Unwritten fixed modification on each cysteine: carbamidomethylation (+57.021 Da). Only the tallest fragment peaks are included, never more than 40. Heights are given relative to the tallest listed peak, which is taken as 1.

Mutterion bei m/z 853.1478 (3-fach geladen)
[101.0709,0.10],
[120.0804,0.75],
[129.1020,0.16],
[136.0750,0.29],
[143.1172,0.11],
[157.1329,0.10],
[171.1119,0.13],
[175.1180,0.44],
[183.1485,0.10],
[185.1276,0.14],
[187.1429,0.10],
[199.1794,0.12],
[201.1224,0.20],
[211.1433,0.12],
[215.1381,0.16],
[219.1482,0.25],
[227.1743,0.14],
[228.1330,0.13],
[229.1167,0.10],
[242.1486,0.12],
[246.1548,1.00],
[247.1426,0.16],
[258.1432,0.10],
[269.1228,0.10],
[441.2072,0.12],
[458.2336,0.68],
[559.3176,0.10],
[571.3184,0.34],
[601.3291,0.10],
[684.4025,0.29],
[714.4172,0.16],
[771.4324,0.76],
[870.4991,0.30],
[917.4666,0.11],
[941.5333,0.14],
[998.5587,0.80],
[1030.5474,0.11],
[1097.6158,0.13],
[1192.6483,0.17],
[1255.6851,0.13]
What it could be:
- VFTGLTLLDTIQGTVGAVSLIPDAR: secure
Formula: C115H193N29O36
Share of listed intensity explained: 87%
Order not shown by the fragments: V1-F2, T3-Q12, G13-T14, P22-D23
Peak labels: y1 at 175.12, y2 at 246.15, y4 at 458.23, y5 at 571.32, y6 at 684.40, y7 at 771.43, y8 at 870.50, y9 at 941.53, y10 at 998.56, y11 at 1097.62, y13 at 1255.69, b2 at 247.14, y4-NH3 at 441.21, b6-H2O at 601.33, b7-H2O at 714.42, a2 at 219.15, int. GL-CO at 143.12, int. GL at 171.11, int. IP-CO at 183.15, int. LT-CO at 187.14, int. LL-CO at 199.18, int. TV at 201.12, int. IP at 211.14, int. LT at 215.14, int. LL at 227.17, int. VGA at 228.13, int. LD at 229.12, int. IQ at 242.15, int. GTV at 258.14, imm(Q) at 101.07, imm(F) at 120.08

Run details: Experimental condition: organism: Homo sapiens; material: ancient dental calculus; protein fraction: insoluble (GuHCl). The enzyme used for digestion was trypsin.